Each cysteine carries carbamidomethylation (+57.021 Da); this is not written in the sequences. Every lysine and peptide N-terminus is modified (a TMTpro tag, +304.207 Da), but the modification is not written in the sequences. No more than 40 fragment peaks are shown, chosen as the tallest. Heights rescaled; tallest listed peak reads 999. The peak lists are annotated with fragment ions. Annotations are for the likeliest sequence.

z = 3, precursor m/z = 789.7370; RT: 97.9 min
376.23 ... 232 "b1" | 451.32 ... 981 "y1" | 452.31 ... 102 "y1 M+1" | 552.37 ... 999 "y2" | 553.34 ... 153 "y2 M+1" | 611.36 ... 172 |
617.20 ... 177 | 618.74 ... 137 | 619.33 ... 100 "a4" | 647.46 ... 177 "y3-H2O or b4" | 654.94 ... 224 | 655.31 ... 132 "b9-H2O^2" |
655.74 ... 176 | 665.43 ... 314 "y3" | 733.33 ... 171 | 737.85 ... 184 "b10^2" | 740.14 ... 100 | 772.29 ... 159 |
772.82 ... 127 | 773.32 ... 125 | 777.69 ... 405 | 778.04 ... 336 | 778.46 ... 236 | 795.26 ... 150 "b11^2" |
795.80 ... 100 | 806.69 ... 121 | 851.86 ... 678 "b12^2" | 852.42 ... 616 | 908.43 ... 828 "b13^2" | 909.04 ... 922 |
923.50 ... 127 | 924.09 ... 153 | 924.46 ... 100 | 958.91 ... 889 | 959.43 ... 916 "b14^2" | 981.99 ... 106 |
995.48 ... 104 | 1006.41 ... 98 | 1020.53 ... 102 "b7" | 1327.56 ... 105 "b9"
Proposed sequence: APSSDEECFFDLLTK
Confidence in the match: 0.99
Modifications: only the fixed ones
Formula: C93[13C]14H165N19[15N]4O34S
Precursor error: -2.9 ppm
Matched intensity: 51%
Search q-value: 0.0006
Protein: G-protein-signaling modulator 1 (GPSM1, Q86YR5)
Residues whose order the peaks leave open: P2-E7, C8-F9

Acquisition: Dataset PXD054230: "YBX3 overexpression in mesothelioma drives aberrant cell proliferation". Sample species: Homo sapiens. The sample: material: cultured cells; mixed conditions: mesothelioma patient-derived cell lines 7T, 8T, 13T and healthy primary control cells. The proteins were cleaved with trypsin. Spectra were recorded on Orbitrap Fusion Lumos using CID fragmentation. Low-resolution MS/MS; allow 0.5 m/z on fragment masses.